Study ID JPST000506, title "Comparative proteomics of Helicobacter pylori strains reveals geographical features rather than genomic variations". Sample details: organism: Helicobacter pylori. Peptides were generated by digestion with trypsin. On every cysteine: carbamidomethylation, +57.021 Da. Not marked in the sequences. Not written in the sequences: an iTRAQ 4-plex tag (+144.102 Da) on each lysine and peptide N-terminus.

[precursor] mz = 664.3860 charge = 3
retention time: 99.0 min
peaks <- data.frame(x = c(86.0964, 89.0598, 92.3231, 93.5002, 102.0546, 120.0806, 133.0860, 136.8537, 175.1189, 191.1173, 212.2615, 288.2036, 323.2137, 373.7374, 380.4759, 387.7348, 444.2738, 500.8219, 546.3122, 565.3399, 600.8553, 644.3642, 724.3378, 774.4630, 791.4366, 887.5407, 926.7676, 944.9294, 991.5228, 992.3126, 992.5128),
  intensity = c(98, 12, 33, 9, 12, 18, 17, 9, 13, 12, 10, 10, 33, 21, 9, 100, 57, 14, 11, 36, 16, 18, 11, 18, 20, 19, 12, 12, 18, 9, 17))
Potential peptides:
1. VKEEIIEAFVQELR, near certain, 99%
Modified residues: only the fixed ones | Elemental formula: C85[13C]6H151N21[15N]2O26 | Precursor neutral mass: 1990.136 Da
Labelled peaks: Imm-L/I (86.0964); Imm-E (102.0546); Imm-F (120.0806); y1 (175.1189); y2 (288.2036); b3^2 (323.2137); b4^2 (387.7348); b5^2 (444.2738); b6^2 (500.8219); b7^2 (565.3399); b8^2 (600.8553); y5 (644.3642); b4 (774.4630); y6 (791.4366); b5 (887.5407); y8 (991.5228)